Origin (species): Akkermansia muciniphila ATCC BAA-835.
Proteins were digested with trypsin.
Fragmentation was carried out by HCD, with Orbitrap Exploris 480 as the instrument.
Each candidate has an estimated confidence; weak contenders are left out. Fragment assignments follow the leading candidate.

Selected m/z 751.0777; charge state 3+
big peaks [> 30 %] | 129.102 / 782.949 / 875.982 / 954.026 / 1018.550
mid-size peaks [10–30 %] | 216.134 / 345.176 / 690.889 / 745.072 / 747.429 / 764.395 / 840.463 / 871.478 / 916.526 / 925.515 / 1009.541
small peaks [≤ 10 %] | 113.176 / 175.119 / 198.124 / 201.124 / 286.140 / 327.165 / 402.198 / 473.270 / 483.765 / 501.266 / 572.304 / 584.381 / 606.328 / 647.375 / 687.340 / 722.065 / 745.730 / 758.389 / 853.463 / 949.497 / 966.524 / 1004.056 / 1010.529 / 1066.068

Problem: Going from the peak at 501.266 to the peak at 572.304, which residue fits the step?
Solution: With a residue mass of 71.037, alanine (A) matches the gap of 71.038.

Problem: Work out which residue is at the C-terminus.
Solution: Arginine, written R.

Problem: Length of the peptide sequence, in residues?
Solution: 22 residues long.

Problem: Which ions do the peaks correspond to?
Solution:
y1 +R	175.119
y9	966.524
y9++	483.765
y12++ +LTI	647.375
y13++ +S	690.889
y14++ +L	747.429
y15++ +A	782.949
y16++ +D	840.463
y17++ +A	875.982
y18++ +V	925.515
y19++ +G	954.026
y20++ +E	1018.550
y21+++ +K	722.065
b2 +SK	216.134
b3 +E	345.176
b4 +G	402.198
b5 +V	501.266
b6 +A	572.304
y9-NH3	949.497
y20-H2O++	1009.541
b2-H2O	198.124
b3-H2O	327.165
a5	473.270
precursor-H2O+++	745.072
internal-LS	201.124
internal-EGV	286.140

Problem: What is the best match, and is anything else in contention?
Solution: SKEGVADALSLTIPTGSGVHRR
Estimated confidence: 99%
Not ruled out: none
Likely interfering peptide: EVLAHHAIPAGANLTVKDGETISAGTMVAK, 4+, precursor 751.15. Ions: y6 606.328, b7 758.389, y8 764.395, b8 871.478